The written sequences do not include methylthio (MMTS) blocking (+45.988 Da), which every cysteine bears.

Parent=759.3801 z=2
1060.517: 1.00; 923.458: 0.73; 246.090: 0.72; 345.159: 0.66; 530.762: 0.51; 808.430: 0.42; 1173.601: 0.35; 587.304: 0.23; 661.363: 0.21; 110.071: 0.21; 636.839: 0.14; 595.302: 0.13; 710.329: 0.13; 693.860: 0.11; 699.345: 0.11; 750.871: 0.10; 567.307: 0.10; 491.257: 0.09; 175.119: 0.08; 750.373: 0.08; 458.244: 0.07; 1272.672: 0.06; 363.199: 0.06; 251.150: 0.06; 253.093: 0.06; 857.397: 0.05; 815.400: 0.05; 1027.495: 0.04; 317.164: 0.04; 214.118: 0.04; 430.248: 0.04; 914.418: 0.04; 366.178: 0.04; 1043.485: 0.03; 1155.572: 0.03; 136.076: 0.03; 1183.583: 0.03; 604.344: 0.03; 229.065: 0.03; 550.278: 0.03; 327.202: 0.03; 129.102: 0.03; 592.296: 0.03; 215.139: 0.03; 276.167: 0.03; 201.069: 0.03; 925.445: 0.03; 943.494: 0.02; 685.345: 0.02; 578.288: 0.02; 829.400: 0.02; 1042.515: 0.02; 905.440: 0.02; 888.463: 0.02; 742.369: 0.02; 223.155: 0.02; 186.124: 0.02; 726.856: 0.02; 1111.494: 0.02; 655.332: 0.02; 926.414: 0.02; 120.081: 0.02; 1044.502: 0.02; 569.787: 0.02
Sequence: MNVLHDFGIQSTR (99%)
Mods: none
Matched intensity: 92%
Cleavages seen: 12 of 12
Protein: Glucose-6-phosphatase catalytic subunit 1 (G6pc1, P43428)
Residues: 5-17
Protein's organism: Rattus norvegicus
Observed mass: 1516.746 Da
Ions assigned: 1060.517 y9 | 923.458 y8 | 246.090 b2 | 345.159 b3 | 530.762 y9^2+ | 808.430 y7 | 1173.601 y10 | 587.304 y10^2+ | 661.363 y6 | 110.071 immonium H | 636.839 y11^2+ | 595.302 b5 | 710.329 b6 | 693.860 y12^2+ | 750.871 parent-NH3^2+ | 567.307 a5 | 491.257 y4 | 175.119 y1 | 750.373 parent-H2O^2+ | 458.244 b4 | 1272.672 y11 | 363.199 y3 | 251.150 int LH | 253.093 int HD | 857.397 b7 | 1027.495 b9 | 317.164 a3 | 214.118 int NV | 430.248 a4 | 914.418 b8 | 366.178 int LHD | 1043.485 y9-NH3 | 604.344 y5 | 229.065 b2-NH3 | 327.202 int NVL | 276.167 y2 | 685.345 y12-NH3^2+ | 578.288 b10^2+ | 829.400 a7 | 1042.515 y9-H2O | 905.440 y8-H2O | 223.155 int LH-CO | 186.124 int NV-CO | 120.081 immonium F

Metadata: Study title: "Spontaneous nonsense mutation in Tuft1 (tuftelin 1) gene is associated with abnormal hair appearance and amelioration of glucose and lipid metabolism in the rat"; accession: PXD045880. organism=Rattus norvegicus. The sample: strain: BXH6 recombinant inbred; material: liver; genotype: Tuft1 nonsense mutant. The sample was digested using trypsin. Fragmentation was carried out by HCD, with Orbitrap Exploris 480 as the instrument.